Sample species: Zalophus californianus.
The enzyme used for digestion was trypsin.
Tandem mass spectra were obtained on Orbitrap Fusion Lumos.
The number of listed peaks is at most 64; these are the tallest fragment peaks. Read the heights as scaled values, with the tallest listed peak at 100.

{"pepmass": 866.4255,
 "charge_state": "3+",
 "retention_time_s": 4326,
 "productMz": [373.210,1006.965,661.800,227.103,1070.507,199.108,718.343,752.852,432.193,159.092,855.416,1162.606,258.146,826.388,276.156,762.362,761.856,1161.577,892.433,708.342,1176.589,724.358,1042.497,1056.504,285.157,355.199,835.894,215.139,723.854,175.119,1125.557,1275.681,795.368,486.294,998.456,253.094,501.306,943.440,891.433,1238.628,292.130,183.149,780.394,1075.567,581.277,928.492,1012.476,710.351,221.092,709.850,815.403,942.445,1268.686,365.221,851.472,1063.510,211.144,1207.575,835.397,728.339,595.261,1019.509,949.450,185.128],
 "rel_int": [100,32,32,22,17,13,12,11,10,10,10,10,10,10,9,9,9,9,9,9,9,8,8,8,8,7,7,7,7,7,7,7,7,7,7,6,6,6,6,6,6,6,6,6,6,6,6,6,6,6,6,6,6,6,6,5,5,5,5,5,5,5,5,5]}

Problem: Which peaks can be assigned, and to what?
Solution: 276.156 = y2 +EK, 373.210 = y3 +P, 486.294 = y4 +I, 928.492 = y8, 1075.567 = y9 +F, 1162.606 = y10 +S, 1275.681 = y11 +L, 432.193 = b4, 595.261 = b5 +Y, 708.342 = b6 +L, 855.416 = b7 +F, 942.445 = b8 +S, 1070.507 = b9 +Q, 1207.575 = b10 +H, 661.800 = b11^2+ +D, 718.343 = b12^2+ +L, 761.856 = b13^2+ +S, 835.397 = b14^2+ +F, 949.450 = b16^2+ +LD, 1006.965 = b17^2+ +D, 1056.504 = b18^2+ +V, 1161.577 = b20^2+ +IP, 258.146 = y2-18, 355.199 = y3-18, 752.852 = b13-18^2+, 826.388 = b14-18^2+, 998.456 = b17-17^2+, 183.149 = int(IP-28), 199.108 = int(PE-28), 211.144 = int(IP), 227.103 = int(PE), 253.094 = int(HD), 762.362 = b13^2+ isotope, 835.894 = b14^2+ isotope

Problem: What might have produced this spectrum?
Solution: KGMDYLFSQHDLSFLDDVIPEK [0.99]